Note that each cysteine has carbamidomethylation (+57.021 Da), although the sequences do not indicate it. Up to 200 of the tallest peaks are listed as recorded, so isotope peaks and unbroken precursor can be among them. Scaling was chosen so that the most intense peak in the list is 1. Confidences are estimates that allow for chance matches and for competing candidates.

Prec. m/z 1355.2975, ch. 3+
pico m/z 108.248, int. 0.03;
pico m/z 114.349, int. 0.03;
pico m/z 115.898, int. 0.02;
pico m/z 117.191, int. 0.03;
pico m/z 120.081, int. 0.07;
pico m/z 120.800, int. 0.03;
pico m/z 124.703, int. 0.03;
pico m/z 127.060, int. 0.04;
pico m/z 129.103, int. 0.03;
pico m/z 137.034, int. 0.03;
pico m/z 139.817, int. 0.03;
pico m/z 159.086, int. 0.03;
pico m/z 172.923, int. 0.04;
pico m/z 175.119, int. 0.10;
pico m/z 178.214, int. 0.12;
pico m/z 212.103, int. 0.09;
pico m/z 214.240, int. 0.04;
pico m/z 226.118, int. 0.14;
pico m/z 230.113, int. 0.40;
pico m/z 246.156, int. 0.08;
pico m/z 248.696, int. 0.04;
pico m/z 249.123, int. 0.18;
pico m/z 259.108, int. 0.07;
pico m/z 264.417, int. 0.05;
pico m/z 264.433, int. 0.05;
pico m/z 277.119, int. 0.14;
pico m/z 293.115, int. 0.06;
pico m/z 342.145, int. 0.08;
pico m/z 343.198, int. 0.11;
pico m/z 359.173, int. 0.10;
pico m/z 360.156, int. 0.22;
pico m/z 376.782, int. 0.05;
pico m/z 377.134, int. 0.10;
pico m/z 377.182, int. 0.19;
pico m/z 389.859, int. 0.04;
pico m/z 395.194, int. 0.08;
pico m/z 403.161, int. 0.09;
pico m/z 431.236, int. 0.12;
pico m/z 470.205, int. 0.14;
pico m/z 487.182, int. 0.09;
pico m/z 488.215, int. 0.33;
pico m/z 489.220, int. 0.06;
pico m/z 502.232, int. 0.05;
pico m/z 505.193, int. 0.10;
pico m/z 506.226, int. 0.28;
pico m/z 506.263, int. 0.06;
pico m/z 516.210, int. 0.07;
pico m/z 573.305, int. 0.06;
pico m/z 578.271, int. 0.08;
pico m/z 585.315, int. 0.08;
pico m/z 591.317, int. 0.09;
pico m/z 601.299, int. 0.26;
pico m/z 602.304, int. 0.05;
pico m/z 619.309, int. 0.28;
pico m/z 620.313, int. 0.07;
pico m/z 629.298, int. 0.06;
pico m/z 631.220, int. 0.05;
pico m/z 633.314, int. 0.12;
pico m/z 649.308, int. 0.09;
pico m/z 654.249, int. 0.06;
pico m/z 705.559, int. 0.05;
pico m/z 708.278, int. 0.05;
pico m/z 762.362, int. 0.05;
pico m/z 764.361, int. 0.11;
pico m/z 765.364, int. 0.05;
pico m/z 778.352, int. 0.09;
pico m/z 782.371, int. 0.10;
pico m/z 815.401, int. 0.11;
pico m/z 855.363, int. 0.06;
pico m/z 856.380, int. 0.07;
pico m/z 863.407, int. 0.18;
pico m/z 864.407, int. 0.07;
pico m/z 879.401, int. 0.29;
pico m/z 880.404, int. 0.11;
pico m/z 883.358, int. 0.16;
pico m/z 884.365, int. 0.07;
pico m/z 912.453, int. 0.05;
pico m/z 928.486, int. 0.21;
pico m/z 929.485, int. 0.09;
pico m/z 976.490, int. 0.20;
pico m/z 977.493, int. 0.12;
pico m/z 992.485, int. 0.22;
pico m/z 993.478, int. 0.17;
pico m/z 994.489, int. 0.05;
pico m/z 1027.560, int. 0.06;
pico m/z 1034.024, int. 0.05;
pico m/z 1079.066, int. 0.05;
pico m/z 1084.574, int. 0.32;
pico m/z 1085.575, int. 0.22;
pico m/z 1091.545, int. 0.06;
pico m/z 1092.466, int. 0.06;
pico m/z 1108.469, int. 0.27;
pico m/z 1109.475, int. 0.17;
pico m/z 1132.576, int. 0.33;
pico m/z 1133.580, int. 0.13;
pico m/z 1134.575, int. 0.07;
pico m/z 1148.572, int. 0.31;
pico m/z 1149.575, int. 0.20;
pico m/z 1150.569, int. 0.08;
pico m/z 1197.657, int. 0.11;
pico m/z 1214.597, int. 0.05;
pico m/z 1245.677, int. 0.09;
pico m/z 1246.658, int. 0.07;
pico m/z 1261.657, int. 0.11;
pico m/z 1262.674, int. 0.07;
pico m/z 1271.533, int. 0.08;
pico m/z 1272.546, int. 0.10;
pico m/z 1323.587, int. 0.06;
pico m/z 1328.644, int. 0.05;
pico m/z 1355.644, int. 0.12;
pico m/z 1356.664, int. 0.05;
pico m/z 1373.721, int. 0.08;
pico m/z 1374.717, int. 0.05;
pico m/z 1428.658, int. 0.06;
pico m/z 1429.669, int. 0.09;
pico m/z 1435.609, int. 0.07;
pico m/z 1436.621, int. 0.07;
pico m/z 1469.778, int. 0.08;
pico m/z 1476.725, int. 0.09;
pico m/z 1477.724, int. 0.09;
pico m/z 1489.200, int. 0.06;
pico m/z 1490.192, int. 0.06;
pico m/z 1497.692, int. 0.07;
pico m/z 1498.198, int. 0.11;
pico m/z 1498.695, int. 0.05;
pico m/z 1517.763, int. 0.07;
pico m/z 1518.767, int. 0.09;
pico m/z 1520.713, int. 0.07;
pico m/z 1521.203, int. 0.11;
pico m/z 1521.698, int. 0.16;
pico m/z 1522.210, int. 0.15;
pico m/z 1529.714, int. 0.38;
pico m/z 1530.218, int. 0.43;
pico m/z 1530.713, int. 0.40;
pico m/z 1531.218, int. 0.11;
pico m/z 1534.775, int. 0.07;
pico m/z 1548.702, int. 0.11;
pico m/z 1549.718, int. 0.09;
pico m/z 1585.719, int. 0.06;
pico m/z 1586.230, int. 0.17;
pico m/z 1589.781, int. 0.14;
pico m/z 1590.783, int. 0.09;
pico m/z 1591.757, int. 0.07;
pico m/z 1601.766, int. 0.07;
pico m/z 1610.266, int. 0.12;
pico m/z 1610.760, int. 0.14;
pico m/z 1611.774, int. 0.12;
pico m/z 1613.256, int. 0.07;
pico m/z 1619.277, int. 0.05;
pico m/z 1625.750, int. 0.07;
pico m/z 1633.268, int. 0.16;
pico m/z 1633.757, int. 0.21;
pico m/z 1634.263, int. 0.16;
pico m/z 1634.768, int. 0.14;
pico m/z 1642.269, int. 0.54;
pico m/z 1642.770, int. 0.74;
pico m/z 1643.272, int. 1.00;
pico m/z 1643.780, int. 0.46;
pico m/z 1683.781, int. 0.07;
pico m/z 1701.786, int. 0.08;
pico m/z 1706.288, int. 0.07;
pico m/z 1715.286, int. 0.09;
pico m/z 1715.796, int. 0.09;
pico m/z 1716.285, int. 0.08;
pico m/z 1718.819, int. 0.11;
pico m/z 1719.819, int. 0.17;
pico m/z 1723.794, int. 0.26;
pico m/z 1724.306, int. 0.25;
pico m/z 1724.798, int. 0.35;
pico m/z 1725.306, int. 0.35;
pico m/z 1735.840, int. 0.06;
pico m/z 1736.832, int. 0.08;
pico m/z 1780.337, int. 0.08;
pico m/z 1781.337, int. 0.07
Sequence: no peptide assigned
Measured neutral mass: 4062.871 Da

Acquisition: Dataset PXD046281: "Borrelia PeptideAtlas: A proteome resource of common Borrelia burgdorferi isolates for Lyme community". organism=Borreliella burgdorferi. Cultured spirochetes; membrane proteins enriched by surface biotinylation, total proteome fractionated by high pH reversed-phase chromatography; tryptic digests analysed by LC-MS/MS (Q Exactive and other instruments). Sample conditions: run type: fraction series; strain: B31-5A4; extract: total proteome, high pH reversed-phase fractionation; fraction: fraction 8.